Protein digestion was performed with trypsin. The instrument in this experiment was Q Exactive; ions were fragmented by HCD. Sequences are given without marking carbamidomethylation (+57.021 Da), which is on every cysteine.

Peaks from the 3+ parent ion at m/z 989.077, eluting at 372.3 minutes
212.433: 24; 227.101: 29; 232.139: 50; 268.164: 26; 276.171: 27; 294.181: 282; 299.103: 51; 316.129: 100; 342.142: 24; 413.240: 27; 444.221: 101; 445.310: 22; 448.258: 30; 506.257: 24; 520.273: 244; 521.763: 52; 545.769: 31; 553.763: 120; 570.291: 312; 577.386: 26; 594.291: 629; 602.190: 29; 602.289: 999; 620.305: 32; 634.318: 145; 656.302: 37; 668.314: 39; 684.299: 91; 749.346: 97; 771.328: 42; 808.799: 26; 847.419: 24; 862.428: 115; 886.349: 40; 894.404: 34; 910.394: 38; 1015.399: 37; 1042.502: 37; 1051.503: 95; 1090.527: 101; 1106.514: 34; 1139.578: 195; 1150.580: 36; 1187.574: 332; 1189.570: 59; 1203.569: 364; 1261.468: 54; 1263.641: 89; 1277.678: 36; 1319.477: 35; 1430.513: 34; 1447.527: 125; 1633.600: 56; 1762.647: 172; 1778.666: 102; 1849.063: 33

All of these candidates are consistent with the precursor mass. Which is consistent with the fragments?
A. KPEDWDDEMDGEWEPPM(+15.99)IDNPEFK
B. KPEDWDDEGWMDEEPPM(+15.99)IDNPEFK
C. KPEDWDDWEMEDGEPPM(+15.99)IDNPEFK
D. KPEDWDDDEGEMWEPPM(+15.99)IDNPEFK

A. b and y ions matched: 18 for A, 15 for B, 14 for C and 15 for D.

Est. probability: 0.99
Ions assigned: {"y2": 294.18, "y4": 520.27, "y5": 634.32, "y6": 749.35, "y7": 862.43, "y9": 1106.51, "y9²⁺": 553.76, "y10": 1203.57, "y10²⁺": 602.29, "y15²⁺": 910.39, "b5": 656.30, "b6": 771.33, "b7": 886.35, "b8": 1015.40, "b10": 1261.47, "b12": 1447.53, "b13": 1633.60, "b14": 1762.65, "y2-H2O": 276.17, "y9-CH4SO²⁺": 521.76, "y10-CH4SO": 1139.58, "y10-CH4SO²⁺": 570.29, "b4-NH3²⁺": 227.10, "b12-NH3": 1430.51, "b13-NH3²⁺": 808.80, "internal EW": 316.13, "internal PPM(+15.99)IDN": 684.30}